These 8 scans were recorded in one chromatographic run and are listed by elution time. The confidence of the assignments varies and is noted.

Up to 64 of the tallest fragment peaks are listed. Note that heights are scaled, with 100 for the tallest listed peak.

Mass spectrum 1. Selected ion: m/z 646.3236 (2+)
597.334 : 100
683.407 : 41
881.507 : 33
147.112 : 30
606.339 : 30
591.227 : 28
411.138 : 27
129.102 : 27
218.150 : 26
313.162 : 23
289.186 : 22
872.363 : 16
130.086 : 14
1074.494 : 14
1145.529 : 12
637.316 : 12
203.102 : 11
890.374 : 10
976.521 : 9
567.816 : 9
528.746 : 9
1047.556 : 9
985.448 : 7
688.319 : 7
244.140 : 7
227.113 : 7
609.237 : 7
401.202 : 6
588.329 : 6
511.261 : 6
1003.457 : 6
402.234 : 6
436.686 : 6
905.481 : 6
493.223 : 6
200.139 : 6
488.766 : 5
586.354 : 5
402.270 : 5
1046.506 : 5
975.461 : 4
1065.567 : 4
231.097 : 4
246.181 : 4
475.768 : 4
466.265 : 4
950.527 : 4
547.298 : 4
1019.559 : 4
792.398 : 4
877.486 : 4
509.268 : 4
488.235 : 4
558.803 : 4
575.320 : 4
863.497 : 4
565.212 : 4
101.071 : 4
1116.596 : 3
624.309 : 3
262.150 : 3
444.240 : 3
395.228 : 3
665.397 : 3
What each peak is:
m/z 597.33: prec-H3PO4²⁺
m/z 683.41: y7
m/z 881.51: y9
m/z 147.11: y1
m/z 591.23: b5-H2O
m/z 411.14: b3
m/z 129.10: y1-H2O
m/z 218.15: y2
m/z 313.16: b3-H3PO4
m/z 289.19: y3
m/z 872.36: b8-H2O
m/z 130.09: y1-NH3
m/z 1074.49: b10
m/z 1145.53: b11
m/z 637.32: prec-H2O²⁺
m/z 890.37: b8
m/z 976.52: b10-H3PO4
m/z 528.75: b10-H2O²⁺
m/z 1047.56: b11-H3PO4
m/z 985.45: b9-H2O
m/z 244.14: b2
m/z 227.11: b2-NH3
m/z 609.24: b5
m/z 511.26: b5-H3PO4
m/z 1003.46: b9
m/z 436.69: b8-H2O²⁺
m/z 905.48: b9-H3PO4
m/z 493.22: b9-H2O²⁺
m/z 200.14: y2-H2O
m/z 488.77: b10-H3PO4²⁺
m/z 586.35: y6
m/z 402.27: y4
m/z 1046.51: a10
m/z 975.46: a9
m/z 475.77: y10-H3PO4²⁺
m/z 466.27: int. PPSIA
m/z 950.53: y10-H3PO4
m/z 792.40: b8-H3PO4
m/z 863.50: y9-H2O
m/z 395.23: int. PPSI
m/z 665.40: y7-H2O
Peptide: SRS[Phospho]PTPPSIAAK
Match probability: 0.99
Modified residues: phosphorylation on S3 | Matched intensity: 81% | Bond coverage: 8 of 11

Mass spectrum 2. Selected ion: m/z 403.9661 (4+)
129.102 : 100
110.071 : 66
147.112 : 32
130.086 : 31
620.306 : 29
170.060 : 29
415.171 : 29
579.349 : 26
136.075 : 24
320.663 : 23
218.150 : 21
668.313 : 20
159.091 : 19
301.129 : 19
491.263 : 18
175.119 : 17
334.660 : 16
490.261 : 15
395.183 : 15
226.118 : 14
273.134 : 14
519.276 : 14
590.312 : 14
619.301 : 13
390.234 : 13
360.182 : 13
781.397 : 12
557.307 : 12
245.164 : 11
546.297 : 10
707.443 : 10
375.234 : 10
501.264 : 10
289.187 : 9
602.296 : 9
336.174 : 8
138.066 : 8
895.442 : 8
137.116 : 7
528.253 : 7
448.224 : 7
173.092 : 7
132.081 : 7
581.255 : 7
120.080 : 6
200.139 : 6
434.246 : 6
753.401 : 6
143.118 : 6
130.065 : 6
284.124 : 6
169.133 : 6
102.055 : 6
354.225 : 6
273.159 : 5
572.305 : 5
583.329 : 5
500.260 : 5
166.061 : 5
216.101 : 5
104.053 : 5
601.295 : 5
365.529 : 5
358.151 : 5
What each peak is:
m/z 129.10: y1-H2O
m/z 110.07: imm. H
m/z 147.11: y1
m/z 130.09: y1-NH3
m/z 415.17: b4
m/z 136.08: imm. Y
m/z 218.15: y2
m/z 668.31: b7
m/z 301.13: b2
m/z 334.66: b7²⁺
m/z 273.13: a2
m/z 519.28: y5
m/z 590.31: y6
m/z 390.23: y4
m/z 781.40: b8
m/z 501.26: y5-H2O
m/z 289.19: y3
m/z 895.44: b9
m/z 528.25: b5
m/z 448.22: b9²⁺
m/z 173.09: int. TA
m/z 200.14: y2-H2O
m/z 753.40: a8
m/z 102.06: imm. E
m/z 572.31: y6-H2O
m/z 500.26: a5
m/z 365.53: b11³⁺
m/z 358.15: b3
Peptide: HYGGLT[Dehydrated]GLNKAETAAK
Match probability: 0.85
Also possible: something unlisted (0.15)
Modified residues: dehydration on T6 | Matched intensity: 56% | Bond coverage: 13 of 15

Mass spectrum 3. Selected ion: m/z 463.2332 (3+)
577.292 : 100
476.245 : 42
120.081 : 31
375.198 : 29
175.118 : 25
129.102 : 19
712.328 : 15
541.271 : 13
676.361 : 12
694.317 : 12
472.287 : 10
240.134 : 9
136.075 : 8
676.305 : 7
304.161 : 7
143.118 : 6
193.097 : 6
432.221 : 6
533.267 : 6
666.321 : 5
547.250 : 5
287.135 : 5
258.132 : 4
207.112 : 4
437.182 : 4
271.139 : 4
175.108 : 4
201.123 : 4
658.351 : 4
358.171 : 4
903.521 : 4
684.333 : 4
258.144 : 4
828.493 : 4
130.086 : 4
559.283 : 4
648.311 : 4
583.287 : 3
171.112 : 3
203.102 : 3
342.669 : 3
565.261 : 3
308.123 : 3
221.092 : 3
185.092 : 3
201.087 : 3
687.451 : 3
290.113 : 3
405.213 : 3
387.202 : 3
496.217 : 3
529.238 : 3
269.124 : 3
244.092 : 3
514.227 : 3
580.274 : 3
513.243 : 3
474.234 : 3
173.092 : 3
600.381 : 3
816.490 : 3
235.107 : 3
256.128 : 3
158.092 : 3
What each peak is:
m/z 577.29: y5
m/z 120.08: imm. F
m/z 175.12: y1
m/z 304.16: y2
m/z 287.14: y2-NH3
m/z 559.28: y5-H2O
m/z 173.09: b2
m/z 158.09: y1-NH3
Peptide: TAFSSLSNVSSER with an M+3 precursor
Match probability: 0.35
Also possible: VQIAANEETQER (0.20); something unlisted (0.45)

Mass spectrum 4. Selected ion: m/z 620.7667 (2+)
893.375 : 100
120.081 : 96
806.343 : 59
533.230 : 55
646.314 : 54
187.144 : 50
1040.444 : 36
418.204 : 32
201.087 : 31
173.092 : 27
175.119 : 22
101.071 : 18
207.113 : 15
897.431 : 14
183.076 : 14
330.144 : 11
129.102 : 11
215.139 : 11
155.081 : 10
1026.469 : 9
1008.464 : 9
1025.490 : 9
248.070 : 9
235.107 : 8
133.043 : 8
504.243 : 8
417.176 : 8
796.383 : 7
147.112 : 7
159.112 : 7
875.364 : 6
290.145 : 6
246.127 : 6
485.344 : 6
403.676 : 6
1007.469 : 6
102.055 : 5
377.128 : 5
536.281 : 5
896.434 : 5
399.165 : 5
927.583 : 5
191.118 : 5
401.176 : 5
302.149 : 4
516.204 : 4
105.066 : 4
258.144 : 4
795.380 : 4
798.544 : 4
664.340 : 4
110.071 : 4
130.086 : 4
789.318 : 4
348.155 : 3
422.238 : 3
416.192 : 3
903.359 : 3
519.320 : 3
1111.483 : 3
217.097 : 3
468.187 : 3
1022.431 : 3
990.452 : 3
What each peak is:
m/z 893.38: y7
m/z 120.08: imm. F
m/z 806.34: y6
m/z 533.23: y4
m/z 646.31: y5
m/z 1040.44: y8
m/z 418.20: y3
m/z 201.09: b2
m/z 173.09: a2
m/z 175.12: y1
m/z 101.07: imm. Q
m/z 207.11: int. FS-CO
m/z 183.08: b2-H2O
m/z 330.14: b3-H2O
m/z 248.07: int. SC[Carbamidomethyl]
m/z 235.11: int. FS
m/z 133.04: imm. C(cam)
m/z 417.18: b4-H2O
m/z 875.36: y7-H2O
m/z 290.15: y2
m/z 403.68: y6²⁺
m/z 102.06: a1
m/z 401.18: y3-NH3
m/z 516.20: y4-NH3
m/z 789.32: y6-NH3
m/z 348.16: b3
m/z 1111.48: y9
m/z 217.10: int. FS-H2O
m/z 1022.43: y8-H2O
Peptide: EAFSC[Carbamidomethyl]IDQN[Deamidated]R
Match probability: 0.98
Modified residues: carbamidomethylation on C5 and deamidation on N9 | Matched intensity: 72% | Bond coverage: 9 of 9

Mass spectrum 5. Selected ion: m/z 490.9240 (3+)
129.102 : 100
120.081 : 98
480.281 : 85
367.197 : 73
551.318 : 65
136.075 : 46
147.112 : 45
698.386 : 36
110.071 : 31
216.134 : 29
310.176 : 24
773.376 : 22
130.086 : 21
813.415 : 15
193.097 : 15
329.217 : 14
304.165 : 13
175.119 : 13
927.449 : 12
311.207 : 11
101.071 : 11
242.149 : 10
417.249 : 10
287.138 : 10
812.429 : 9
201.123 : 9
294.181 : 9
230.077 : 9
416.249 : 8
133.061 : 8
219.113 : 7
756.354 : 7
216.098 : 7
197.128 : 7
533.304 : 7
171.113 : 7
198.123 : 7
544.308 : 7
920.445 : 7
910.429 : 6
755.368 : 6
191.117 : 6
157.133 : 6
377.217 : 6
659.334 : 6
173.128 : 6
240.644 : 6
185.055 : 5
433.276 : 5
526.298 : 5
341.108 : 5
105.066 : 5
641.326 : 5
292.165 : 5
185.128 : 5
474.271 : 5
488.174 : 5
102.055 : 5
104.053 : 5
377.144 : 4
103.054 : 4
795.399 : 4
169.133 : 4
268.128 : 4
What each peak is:
m/z 129.10: y1-H2O
m/z 120.08: imm. F
m/z 480.28: y4
m/z 367.20: y3
m/z 551.32: y5
m/z 136.08: imm. Y
m/z 147.11: y1
m/z 698.39: y6
m/z 216.13: b2
m/z 310.18: y2
m/z 773.38: b7
m/z 130.09: y1-NH3
m/z 329.22: b3
m/z 927.45: y8
m/z 311.21: b3-H2O
m/z 101.07: imm. Q
m/z 242.15: int. ALG
m/z 812.43: y7
m/z 201.12: int. LS
m/z 230.08: int. N[Deamidated]N
m/z 416.25: b4
m/z 219.11: int. FA
m/z 756.35: b7-NH3
m/z 216.10: int. SQ
m/z 171.11: int. LG
m/z 198.12: b2-H2O
m/z 544.31: b5
m/z 920.45: b8
m/z 910.43: y8-NH3
m/z 755.37: b7-H2O
m/z 191.12: int. FA-CO
m/z 157.13: int. AL-CO
m/z 659.33: b6
m/z 173.13: int. LS-CO
m/z 240.64: y4²⁺
m/z 526.30: b5-H2O
m/z 641.33: b6-H2O
m/z 292.17: y2-H2O
m/z 185.13: int. AL
m/z 377.14: int. N[Deamidated]NF
m/z 795.40: y7-NH3
Peptide: SKLSQN[Deamidated]NFALGYK
Match probability: 0.75
Also possible: SKLSQNN[Deamidated]FALGYK (0.25)

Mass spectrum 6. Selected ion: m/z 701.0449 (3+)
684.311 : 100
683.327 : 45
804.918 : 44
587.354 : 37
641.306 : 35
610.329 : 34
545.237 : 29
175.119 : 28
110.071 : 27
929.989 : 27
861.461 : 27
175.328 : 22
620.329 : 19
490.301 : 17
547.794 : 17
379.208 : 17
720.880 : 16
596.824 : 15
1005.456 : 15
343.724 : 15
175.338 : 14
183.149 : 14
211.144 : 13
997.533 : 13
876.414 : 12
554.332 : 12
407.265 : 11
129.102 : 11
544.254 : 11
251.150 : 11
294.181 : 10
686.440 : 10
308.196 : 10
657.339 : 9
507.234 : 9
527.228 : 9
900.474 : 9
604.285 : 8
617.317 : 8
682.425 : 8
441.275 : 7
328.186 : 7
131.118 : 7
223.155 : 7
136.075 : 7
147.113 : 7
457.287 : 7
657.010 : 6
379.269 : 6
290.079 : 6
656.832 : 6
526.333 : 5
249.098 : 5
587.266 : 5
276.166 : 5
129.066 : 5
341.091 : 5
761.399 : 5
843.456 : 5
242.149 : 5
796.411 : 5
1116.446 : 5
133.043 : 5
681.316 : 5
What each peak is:
m/z 804.92: y14²⁺
m/z 175.12: y1
m/z 110.07: imm. H
m/z 929.99: y16²⁺
m/z 861.46: y15²⁺
m/z 620.33: y16³⁺
m/z 379.21: b3
m/z 596.82: y10²⁺
m/z 343.72: y6²⁺
m/z 686.44: y6
m/z 136.08: imm. Y
m/z 761.40: y13²⁺
m/z 242.15: b2
m/z 796.41: y14-NH3²⁺
Peptide: IQHLSTIDYVEDGKGIRR with an M+1 precursor
Match probability: 0.90
Modified residues: none | Matched intensity: 27% | Bond coverage: 7 of 17

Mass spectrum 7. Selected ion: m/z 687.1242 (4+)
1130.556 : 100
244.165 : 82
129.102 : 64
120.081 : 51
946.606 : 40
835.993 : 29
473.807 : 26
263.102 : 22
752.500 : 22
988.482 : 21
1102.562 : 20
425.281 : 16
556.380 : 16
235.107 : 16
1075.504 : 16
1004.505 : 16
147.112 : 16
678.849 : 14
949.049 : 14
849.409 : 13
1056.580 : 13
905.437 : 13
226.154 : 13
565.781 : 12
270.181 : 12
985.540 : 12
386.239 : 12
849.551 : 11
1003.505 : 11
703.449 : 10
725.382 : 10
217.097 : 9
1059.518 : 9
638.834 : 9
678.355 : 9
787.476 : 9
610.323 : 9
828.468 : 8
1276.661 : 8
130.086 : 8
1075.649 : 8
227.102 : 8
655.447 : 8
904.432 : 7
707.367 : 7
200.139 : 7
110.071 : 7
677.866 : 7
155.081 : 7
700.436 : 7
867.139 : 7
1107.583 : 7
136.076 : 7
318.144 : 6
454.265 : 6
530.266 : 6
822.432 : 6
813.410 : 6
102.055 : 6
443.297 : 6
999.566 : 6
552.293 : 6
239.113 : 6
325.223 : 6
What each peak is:
m/z 244.17: y2
m/z 129.10: y1-H2O
m/z 120.08: imm. F
m/z 946.61: y9
m/z 835.99: y16²⁺
m/z 473.81: y9²⁺
m/z 263.10: b2
m/z 752.50: y7
m/z 988.48: b19-H2O²⁺
m/z 425.28: y8²⁺
m/z 556.38: y5
m/z 235.11: a2
m/z 1075.50: b10
m/z 147.11: y1
m/z 949.05: y18²⁺
m/z 849.41: b8
m/z 226.15: y2-H2O
m/z 270.18: y5-NH3²⁺
m/z 849.55: y8
m/z 828.47: y24³⁺
m/z 130.09: y1-NH3
m/z 1075.65: y10
m/z 227.10: int. PE
m/z 655.45: y6
m/z 200.14: int. AK
m/z 700.44: y13²⁺
m/z 454.27: int. PVKE
m/z 102.06: imm. E
m/z 443.30: y4
m/z 999.57: y19²⁺
m/z 325.22: int. PVK
Peptide: FN[Deamidated]GQATKTPEPSSPVKEPPPVLAKPK
Match probability: 0.98
Modified residues: deamidation on N2 | Matched intensity: 60% | Bond coverage: 14 of 25

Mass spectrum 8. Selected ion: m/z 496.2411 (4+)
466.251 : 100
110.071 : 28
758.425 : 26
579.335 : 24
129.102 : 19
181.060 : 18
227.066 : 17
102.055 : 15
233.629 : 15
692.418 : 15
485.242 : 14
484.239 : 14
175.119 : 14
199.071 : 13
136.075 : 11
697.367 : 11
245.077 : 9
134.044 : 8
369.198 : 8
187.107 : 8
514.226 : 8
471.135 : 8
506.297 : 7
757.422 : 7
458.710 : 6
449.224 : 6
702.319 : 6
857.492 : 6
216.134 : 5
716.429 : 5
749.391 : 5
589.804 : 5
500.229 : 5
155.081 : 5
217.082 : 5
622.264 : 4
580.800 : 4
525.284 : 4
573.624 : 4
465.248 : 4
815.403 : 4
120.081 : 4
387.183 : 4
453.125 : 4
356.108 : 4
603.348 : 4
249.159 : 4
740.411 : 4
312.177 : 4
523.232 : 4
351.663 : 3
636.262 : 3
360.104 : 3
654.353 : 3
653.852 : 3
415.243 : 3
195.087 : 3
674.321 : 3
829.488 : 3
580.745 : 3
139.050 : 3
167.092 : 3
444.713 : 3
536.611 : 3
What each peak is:
m/z 466.25: y4
m/z 110.07: imm. H
m/z 579.34: y5
m/z 227.07: b2-H2O
m/z 102.06: a1
m/z 233.63: y4²⁺
m/z 692.42: y6
m/z 175.12: y1
m/z 136.08: imm. Y
m/z 697.37: y12²⁺
m/z 245.08: b2
m/z 369.20: y3
m/z 187.11: int. VS
m/z 471.14: b4-H2O
m/z 449.22: y4-NH3
m/z 216.13: int. SK
m/z 589.80: y10²⁺
m/z 155.08: int. PG
m/z 217.08: a2
m/z 580.80: y10-H2O²⁺
m/z 525.28: y9²⁺
m/z 465.25: y12³⁺
m/z 356.11: b3-H2O
m/z 312.18: y2
m/z 636.26: b11-H2O²⁺
m/z 360.10: int. DED
m/z 654.35: y11²⁺ M+1
m/z 653.85: y11²⁺
m/z 415.24: y7²⁺
m/z 195.09: int. GH
m/z 167.09: int. GH-CO
m/z 536.61: y14³⁺
Peptide: EDEDVSKEYGHLLPGHR with an M+1 precursor
Match probability: 0.99
Modified residues: none | Matched intensity: 61% | Bond coverage: 13 of 16

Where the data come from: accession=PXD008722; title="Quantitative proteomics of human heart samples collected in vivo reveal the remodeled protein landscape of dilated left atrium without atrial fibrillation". Taxonomy: Homo sapiens. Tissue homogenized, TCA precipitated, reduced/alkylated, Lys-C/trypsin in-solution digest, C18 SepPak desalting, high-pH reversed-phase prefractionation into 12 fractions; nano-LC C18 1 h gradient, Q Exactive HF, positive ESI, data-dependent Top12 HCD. Conditions of this sample: material: right atrium biopsy; clinical group: mitral valve regurgitation; fraction: 3. Proteins were proteolysed with trypsin. Tandem mass spectra were obtained by HCD.